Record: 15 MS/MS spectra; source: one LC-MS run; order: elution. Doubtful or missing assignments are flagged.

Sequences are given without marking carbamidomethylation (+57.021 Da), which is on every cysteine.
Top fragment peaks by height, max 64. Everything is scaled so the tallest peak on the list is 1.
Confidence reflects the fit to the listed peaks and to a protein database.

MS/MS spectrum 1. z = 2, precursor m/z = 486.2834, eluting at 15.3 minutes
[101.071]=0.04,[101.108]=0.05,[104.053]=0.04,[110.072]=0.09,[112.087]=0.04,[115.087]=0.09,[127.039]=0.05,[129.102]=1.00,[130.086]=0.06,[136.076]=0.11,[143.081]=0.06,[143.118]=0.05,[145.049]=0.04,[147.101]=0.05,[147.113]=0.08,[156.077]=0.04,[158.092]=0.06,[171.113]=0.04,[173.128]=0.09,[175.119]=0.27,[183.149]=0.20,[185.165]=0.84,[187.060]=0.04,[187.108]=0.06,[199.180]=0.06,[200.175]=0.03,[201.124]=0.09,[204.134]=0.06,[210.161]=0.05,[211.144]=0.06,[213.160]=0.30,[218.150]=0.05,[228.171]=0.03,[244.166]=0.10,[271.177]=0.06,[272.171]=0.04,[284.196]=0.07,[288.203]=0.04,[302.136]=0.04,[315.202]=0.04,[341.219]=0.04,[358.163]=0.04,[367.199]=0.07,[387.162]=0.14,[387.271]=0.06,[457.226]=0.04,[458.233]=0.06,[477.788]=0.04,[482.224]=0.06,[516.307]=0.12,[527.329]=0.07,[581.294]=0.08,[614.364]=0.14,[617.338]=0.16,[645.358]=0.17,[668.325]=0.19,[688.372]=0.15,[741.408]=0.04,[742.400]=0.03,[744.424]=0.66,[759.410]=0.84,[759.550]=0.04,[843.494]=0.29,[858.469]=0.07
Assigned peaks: y1 175.119; y2 288.203; y5 617.338; y6 688.372; y7 759.410; y8 858.469; b2 213.160; b3 284.196; y1-NH3 158.092; y2-NH3 271.177; a2 185.165; imm R-NH3 112.087
Peptide call: LVAATNNIR 80%

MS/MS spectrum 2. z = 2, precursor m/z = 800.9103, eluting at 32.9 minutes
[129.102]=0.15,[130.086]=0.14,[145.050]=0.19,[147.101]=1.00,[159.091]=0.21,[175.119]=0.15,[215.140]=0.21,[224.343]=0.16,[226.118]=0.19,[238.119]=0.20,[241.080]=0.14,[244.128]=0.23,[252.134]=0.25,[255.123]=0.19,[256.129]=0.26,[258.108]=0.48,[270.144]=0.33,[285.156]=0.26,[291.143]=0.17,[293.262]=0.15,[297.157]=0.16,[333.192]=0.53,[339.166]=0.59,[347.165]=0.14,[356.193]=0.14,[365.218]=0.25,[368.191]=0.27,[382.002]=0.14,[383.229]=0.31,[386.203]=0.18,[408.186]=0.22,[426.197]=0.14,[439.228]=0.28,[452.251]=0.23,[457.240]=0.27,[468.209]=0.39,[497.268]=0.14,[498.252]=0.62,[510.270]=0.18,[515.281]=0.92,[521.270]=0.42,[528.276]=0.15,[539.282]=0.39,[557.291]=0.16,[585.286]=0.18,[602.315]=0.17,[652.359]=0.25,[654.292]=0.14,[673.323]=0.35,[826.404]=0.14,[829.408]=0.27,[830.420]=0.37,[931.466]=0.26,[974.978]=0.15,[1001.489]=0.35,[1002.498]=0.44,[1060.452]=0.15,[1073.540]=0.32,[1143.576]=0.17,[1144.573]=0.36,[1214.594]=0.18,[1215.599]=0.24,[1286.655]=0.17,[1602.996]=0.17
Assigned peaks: y1 175.119; y7 673.323; y9 829.408; y11 1001.489; y13 1143.576; y14 1214.594; b3 244.128; b5 386.203; b6 457.240; b7 528.276; b3-H2O 226.118; b4-H2O 297.157; b5-H2O 368.191; b6-H2O 439.228; b7-H2O 510.270; y11 iso1 1002.498; y13 iso1 1144.573; y14 iso1 1215.599
Peptide call: ATAAAAAAATGVGPEASGR isolated at M+1 90%
PTMs: none; Calculated monoisotopic mass: 1598.8012 Da; Order not shown by the fragments: A1-A3, A9-T10, G11-V12, G13-G18

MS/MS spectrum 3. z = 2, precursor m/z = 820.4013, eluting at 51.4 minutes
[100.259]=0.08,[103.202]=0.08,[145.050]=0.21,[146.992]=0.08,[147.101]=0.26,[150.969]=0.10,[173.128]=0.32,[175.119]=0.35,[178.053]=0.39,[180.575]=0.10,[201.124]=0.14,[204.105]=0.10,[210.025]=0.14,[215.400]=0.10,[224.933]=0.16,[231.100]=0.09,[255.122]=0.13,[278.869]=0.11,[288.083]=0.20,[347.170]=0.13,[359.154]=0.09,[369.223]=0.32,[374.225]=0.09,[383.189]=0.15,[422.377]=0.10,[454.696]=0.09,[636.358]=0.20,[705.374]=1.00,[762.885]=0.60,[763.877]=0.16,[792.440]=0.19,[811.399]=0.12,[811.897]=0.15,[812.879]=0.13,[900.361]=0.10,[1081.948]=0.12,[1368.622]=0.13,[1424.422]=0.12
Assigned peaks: -
Peptide call: not identified

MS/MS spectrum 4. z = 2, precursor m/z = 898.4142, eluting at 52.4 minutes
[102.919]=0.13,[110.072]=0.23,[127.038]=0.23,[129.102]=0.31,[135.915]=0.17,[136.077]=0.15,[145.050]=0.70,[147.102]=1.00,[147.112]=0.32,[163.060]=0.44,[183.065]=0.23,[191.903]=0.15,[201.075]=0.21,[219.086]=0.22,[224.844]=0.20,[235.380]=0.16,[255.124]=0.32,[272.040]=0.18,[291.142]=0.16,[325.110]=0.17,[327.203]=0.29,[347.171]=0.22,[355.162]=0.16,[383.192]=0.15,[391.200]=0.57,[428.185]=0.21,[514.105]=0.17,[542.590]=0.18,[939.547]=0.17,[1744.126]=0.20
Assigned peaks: -
Peptide call: no reliable match

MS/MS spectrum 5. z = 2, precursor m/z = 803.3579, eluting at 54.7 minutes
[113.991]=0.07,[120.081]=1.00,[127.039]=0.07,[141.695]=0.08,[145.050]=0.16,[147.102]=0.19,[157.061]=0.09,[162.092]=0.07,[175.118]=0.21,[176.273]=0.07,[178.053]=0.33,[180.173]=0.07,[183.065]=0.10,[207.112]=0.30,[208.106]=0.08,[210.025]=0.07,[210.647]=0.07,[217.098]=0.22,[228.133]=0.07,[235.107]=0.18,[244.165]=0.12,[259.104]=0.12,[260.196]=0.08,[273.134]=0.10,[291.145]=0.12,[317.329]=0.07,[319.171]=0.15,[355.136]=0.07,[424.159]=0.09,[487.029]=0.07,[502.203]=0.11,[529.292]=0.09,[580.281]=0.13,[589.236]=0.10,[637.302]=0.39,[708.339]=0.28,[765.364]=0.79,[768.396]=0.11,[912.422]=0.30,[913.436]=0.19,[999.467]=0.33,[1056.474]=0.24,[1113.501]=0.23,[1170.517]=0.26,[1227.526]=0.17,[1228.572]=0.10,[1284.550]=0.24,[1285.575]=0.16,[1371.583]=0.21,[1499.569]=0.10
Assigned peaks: -
Peptide call: unidentified

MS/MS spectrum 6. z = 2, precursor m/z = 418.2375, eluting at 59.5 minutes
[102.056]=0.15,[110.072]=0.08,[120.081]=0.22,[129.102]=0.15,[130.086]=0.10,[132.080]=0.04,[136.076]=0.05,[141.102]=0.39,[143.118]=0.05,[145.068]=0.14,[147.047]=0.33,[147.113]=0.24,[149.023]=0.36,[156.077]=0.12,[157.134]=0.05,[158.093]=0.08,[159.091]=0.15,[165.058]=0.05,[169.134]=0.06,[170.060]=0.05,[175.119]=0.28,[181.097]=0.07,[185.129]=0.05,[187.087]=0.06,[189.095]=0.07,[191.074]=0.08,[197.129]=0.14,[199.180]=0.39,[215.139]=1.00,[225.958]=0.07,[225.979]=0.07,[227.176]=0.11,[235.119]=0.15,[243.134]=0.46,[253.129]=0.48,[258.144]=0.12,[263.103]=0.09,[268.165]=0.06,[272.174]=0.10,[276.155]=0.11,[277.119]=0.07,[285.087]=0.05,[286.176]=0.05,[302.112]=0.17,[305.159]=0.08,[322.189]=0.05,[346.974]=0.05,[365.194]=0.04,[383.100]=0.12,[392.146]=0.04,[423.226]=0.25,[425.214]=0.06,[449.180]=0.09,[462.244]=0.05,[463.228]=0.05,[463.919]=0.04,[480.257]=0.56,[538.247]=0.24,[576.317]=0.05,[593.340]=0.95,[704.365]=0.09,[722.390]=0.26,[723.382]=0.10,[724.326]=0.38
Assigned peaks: y1 175.119; y2 322.189; y4 480.257; y5 593.340; y6 722.390; b2 243.134; y1-NH3 158.093; y2-NH3 305.159; y4-H2O 462.244; y4-NH3 463.228; y5-NH3 576.317; a2 215.139; imm E 102.056; imm F 120.081
Peptide call: LEIGTFR 90%
PTMs: none; Calculated monoisotopic mass: 834.4600 Da; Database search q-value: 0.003; Taxon: Chlamydomonas reinhardtii; Order not shown by the fragments: G4-T5

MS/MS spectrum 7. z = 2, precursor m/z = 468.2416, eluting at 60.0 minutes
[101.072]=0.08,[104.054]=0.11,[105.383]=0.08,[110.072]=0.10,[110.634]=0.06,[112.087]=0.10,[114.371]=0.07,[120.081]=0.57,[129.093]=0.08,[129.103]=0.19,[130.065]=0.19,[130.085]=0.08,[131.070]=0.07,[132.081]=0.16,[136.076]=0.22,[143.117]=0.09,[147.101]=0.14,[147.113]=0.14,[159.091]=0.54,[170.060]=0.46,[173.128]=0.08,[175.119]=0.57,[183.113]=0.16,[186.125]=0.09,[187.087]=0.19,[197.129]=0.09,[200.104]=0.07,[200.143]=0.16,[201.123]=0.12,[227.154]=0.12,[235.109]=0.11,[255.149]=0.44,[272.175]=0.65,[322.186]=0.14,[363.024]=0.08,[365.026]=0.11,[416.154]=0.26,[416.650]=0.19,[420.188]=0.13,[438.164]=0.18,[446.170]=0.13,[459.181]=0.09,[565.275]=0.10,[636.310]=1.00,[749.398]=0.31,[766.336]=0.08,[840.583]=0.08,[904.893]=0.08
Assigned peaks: y1 175.119; y4 565.275; y5 636.310; y6 749.398; y3-NH3 420.188; a2 272.175; internal AQ 200.104; imm Q 101.072; imm R-NH3 112.087; imm F 120.081; imm W 159.091
Peptide call: WIAQFDR 80%

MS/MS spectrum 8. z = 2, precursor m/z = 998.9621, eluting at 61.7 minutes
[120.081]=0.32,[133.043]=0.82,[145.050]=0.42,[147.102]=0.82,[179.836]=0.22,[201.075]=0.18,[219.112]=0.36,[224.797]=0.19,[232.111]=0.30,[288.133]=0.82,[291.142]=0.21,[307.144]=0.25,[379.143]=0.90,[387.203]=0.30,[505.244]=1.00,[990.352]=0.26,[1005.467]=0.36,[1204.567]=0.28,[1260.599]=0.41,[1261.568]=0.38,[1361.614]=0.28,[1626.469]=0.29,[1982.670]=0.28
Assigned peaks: -
Peptide call: none found

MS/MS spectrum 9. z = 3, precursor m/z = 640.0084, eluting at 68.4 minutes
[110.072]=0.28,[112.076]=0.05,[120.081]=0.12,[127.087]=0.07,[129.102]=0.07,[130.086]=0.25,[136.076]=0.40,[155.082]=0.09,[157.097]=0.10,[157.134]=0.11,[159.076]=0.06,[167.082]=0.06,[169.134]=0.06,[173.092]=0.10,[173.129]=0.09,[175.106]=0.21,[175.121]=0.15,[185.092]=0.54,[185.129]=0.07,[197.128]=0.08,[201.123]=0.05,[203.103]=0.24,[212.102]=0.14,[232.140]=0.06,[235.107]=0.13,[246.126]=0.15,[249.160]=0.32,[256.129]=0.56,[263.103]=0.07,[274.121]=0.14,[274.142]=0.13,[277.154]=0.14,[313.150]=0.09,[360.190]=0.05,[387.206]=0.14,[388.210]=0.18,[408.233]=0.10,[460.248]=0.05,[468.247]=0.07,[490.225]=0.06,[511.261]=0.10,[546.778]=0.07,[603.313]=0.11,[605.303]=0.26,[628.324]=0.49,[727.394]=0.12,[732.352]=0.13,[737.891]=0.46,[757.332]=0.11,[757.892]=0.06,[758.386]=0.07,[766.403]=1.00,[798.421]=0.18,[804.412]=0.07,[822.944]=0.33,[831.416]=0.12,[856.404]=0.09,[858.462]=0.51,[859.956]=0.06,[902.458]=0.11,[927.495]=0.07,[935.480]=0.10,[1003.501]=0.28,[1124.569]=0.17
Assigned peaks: y1 175.121; y5 628.324; y6 727.394; y7 798.421; y8 935.480; y8^2+ 468.247; y16^2+ 804.412; b2 197.128; a2 169.134; imm H 110.072
Peptide call: VPNTGTGAVSVHAVPPVCR 90%
PTMs: only the fixed ones; Calculated monoisotopic mass: 1916.9891 Da; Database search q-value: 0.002; Taxon: Chlamydomonas reinhardtii; Order not shown by the fragments: V1-P2, T4-V11, P15-C18

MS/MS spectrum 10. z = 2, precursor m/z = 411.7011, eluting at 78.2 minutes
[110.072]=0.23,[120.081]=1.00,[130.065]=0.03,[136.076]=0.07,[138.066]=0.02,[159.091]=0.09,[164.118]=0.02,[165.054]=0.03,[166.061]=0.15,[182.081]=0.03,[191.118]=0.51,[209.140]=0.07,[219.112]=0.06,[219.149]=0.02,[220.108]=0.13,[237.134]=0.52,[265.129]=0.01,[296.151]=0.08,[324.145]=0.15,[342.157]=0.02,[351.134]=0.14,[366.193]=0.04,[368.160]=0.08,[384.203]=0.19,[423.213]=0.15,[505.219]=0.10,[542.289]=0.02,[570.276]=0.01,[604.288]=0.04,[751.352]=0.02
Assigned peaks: -
Peptide call: unassigned

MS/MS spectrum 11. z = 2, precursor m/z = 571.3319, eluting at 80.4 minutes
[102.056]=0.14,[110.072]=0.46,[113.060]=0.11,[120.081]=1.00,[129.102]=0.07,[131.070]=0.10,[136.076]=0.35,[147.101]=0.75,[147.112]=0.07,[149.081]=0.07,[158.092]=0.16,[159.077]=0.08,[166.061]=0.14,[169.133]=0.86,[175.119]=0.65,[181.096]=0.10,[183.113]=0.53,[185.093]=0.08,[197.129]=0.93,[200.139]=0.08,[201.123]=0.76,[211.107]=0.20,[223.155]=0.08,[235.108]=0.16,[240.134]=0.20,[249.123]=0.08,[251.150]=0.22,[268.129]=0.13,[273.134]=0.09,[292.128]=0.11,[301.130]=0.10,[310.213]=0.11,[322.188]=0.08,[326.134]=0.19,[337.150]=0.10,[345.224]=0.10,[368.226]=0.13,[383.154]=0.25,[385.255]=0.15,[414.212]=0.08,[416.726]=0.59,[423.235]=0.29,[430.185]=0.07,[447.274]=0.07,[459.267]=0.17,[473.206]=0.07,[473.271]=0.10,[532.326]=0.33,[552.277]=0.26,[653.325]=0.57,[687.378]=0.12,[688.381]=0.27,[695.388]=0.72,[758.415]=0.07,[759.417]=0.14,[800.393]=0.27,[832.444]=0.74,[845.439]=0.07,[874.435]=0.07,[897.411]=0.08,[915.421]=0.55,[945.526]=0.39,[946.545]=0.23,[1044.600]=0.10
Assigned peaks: -
Peptide call: not identified
Part of the spectrum fits: EVDFTETFR, 2+, precursor 572.27. Ions: y1 175.119; y2 322.188; y3 423.235; y4 552.277; y5 653.325; y6 800.393; y7 915.421

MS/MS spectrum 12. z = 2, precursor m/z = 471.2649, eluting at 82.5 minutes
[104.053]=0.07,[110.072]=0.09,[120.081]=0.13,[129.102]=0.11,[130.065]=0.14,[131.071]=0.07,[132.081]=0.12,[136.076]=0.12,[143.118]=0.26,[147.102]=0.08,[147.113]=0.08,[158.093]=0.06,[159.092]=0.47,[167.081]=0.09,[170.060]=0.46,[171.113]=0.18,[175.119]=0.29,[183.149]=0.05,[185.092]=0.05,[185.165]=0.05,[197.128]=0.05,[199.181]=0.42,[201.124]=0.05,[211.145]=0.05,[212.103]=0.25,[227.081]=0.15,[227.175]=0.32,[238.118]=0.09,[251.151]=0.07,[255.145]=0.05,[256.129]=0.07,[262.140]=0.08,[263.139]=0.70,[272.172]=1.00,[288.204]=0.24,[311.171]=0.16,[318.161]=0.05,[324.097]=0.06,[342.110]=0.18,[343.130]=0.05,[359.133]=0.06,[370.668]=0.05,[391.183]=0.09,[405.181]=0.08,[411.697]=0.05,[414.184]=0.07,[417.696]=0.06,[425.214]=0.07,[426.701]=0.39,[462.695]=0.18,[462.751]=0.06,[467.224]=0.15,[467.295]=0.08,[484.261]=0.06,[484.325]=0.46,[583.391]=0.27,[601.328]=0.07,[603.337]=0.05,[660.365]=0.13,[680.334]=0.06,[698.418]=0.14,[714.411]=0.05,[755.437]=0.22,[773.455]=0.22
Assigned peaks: y1 175.119; y4 484.325; y5 583.391; y6 698.418; y7 755.437; b3 359.133; y1-NH3 158.093; y4-NH3 467.295; p-NH3^2+ 462.751; imm W 159.092
Peptide call: WGDVPLVR 90%
PTMs: none; Calculated monoisotopic mass: 940.5131 Da; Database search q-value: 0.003; Taxon: Chlamydomonas reinhardtii; Order not shown by the fragments: P5-V7

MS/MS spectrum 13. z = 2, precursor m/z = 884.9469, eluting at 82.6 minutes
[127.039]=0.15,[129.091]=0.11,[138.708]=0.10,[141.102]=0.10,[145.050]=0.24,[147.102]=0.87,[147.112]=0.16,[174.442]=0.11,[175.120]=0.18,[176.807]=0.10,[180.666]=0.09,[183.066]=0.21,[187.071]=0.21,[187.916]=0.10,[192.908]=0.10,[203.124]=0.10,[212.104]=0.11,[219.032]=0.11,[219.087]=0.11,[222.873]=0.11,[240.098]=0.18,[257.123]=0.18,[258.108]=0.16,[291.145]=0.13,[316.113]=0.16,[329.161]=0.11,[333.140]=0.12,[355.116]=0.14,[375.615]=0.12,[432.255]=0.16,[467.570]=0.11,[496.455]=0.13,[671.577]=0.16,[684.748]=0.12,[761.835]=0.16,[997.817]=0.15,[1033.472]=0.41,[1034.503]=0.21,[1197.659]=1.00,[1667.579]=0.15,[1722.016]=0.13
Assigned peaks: y1 175.120; y4 432.255; y12 1197.659; b2 187.071; b3 316.113; internal AGE-H2O 240.098; internal AGE 258.108
Peptide call: DAEQQPAGELQAVAVSR 70%

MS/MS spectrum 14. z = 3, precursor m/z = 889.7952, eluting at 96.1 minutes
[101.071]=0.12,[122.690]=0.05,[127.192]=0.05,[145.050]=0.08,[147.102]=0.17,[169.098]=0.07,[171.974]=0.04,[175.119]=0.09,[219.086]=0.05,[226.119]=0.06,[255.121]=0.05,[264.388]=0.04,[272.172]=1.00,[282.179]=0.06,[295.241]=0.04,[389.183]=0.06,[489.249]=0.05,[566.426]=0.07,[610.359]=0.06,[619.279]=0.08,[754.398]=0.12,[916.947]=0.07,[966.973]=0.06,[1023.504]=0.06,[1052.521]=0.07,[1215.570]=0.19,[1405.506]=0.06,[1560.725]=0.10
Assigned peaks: -
Peptide call: unknown

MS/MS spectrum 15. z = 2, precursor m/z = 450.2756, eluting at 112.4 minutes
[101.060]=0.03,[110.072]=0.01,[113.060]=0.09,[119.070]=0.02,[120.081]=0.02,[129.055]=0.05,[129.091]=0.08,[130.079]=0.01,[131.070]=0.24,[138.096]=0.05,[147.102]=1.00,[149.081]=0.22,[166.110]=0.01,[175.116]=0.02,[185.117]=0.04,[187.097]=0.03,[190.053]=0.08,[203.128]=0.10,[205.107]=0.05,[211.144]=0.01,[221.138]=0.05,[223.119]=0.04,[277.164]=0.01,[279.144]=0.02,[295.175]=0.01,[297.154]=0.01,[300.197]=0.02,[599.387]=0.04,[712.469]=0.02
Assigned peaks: -
Peptide call: unassigned

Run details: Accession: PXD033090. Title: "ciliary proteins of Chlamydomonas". Taxonomy: Chlamydomonas reinhardtii. The sample: strain: 21gr (CC-1690, mt+); genotype: wild type; material: cilia. The proteins were cleaved with trypsin. Fragmentation: HCD; instrument: Q Exactive HF.